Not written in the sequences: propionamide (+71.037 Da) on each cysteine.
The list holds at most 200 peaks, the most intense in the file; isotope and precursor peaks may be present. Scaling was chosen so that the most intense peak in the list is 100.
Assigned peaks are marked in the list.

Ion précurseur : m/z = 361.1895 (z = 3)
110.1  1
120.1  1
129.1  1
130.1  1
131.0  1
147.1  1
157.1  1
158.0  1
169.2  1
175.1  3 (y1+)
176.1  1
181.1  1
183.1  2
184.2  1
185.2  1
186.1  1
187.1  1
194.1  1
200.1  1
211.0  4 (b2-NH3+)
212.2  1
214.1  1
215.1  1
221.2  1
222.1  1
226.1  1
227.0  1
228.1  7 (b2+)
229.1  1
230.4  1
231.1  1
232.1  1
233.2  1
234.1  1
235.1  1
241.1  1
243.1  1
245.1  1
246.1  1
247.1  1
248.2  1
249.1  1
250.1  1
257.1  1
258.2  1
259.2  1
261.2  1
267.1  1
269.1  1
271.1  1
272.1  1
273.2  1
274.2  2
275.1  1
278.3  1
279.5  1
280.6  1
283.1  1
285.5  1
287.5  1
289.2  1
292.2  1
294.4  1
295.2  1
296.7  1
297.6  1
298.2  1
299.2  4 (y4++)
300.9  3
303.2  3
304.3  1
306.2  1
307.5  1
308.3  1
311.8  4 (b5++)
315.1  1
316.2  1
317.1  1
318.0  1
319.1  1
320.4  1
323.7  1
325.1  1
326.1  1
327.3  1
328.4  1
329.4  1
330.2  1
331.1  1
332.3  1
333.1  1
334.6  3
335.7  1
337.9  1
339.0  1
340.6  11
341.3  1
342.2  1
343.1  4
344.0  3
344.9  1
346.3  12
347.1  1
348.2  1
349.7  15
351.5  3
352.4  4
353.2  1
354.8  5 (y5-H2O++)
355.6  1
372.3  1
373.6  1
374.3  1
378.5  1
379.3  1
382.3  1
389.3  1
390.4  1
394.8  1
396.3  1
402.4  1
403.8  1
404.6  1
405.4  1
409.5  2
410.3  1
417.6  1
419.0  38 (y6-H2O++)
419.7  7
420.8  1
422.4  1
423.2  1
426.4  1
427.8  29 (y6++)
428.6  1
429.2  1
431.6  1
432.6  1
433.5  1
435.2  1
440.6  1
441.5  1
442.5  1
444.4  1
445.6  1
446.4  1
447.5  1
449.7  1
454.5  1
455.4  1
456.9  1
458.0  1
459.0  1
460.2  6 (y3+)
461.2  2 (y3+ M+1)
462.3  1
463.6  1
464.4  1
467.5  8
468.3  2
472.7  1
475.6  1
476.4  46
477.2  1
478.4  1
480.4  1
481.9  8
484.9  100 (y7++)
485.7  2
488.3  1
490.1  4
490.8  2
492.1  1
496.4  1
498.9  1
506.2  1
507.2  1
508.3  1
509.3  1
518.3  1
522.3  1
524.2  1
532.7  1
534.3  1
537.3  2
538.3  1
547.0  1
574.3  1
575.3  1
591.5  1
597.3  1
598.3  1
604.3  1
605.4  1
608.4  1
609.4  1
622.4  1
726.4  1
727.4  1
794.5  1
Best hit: LNQEHWVR
Certainty: near certain
Modified residues: none
Error: +0.2 ppm
Explained intensity: 48%
Cleavages seen: 5 of 7
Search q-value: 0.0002
Neutral mass: 1080.547 Da
Order taken from the database: Q3-E4, W6-V7

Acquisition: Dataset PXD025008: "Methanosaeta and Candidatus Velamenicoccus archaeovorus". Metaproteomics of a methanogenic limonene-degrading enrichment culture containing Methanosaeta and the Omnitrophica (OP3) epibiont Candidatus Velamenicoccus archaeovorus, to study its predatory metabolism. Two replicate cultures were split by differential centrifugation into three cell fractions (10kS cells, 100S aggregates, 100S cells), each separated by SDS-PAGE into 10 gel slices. Sample details: run type: fraction series; organism: Methanosaeta and Candidatus Velamenicoccus archaeovorus (enrichment culture); material: cells; medium: methanogenic medium with limonene as carbon source; extract: 10 000 S pellet (10kS cells); fraction: gel slice 02. The protease used was trypsin. The instrument in this experiment was LTQ Orbitrap Velos; ions were fragmented by CID. Fragment tolerance: 0.5 m/z.